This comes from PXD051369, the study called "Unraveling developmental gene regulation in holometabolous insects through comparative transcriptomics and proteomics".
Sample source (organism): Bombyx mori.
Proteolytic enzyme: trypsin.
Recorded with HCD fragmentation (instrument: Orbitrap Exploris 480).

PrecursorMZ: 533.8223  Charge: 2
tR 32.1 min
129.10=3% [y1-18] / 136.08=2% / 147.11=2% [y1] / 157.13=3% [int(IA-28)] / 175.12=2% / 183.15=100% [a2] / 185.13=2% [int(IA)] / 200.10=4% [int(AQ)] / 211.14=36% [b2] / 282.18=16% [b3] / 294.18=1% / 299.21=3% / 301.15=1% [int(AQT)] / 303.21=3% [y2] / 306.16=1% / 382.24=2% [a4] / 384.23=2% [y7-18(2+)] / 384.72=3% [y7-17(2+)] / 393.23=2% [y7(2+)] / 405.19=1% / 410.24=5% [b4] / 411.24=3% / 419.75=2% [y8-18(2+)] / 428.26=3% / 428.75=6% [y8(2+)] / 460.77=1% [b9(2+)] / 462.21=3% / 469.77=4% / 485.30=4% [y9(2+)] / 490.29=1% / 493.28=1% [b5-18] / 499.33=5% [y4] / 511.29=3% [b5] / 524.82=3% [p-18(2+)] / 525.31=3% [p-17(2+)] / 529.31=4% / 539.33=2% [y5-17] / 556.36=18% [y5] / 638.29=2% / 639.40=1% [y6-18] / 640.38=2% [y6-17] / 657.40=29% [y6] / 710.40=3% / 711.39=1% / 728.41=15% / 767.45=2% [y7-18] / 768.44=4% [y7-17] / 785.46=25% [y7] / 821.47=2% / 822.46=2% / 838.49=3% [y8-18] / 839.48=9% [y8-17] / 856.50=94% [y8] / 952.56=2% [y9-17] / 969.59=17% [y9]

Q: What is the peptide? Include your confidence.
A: PIAQTGPVRK
Certainty: 99%